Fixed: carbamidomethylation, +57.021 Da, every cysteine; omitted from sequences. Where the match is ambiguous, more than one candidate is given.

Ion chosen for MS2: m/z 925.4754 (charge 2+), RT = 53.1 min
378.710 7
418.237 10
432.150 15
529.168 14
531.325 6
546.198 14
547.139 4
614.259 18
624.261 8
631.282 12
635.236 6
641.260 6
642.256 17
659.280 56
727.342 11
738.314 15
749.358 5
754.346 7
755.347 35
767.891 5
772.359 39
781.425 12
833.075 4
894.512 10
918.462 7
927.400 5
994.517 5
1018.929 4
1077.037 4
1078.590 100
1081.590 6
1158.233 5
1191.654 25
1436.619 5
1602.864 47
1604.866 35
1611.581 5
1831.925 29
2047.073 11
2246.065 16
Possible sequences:
- YGIATHEILFKSNNDK [60%]
- another sequence or form [40%]
Precursor neutral mass: 1848.936 Da
Peak labels: 1078.590 = y9, 772.359 = b7, 754.346 = b7-H2O

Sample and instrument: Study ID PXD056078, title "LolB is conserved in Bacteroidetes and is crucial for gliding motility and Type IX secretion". Organism: Flavobacterium johnsoniae. Peptides were generated by digestion with trypsin. Measured on timsTOF Pro.